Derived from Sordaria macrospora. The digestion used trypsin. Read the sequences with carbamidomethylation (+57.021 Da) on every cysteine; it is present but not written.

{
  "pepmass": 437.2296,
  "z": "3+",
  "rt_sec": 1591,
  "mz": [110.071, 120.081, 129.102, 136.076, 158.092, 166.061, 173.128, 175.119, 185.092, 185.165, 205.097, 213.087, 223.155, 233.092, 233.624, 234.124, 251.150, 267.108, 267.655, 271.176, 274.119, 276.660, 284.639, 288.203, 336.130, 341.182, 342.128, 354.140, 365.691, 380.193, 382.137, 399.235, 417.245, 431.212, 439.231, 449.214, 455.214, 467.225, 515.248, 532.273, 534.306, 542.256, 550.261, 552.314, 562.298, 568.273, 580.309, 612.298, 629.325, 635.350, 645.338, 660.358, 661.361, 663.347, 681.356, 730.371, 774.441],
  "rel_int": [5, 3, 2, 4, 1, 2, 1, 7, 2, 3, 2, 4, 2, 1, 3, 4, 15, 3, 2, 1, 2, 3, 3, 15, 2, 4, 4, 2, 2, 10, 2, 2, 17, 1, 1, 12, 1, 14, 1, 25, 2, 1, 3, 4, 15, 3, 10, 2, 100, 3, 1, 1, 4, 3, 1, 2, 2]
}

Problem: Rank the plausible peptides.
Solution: LHESITPDEIR
Estimated confidence: 99%

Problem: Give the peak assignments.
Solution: y5 629.325; y4 532.273; y3 417.245; b5-H2O 562.298; b2 251.150; y2 288.203; b4 467.225; b4-H2O 449.214; b5 580.309; b3 380.193; y1 175.119; imm. H 110.071; a5 552.314; b6^2 341.182; PDE internal 342.128; PD internal 213.087; HE internal 267.108; b6-H2O 663.347; y6 730.371; y5-NH3 612.298; a2 223.155; HES internal 354.140; HES-H2O internal 336.130; y3-H2O 399.235; y6^2 365.691; PD-CO internal 185.092; b6 681.356; ESIT internal 431.212; PDEI internal 455.214; y2-NH3 271.176; y1-NH3 158.092; y4-NH3 515.248; a4 439.231

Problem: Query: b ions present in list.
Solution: b2, b3, b4, b5 and b6.

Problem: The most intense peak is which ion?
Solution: The peak at m/z 629.325 is y5: the last 5 residues (PDEIR), charge 1+.

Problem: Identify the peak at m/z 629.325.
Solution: m/z 629.325, ion y5, the last 5 residues (PDEIR), charge 1+.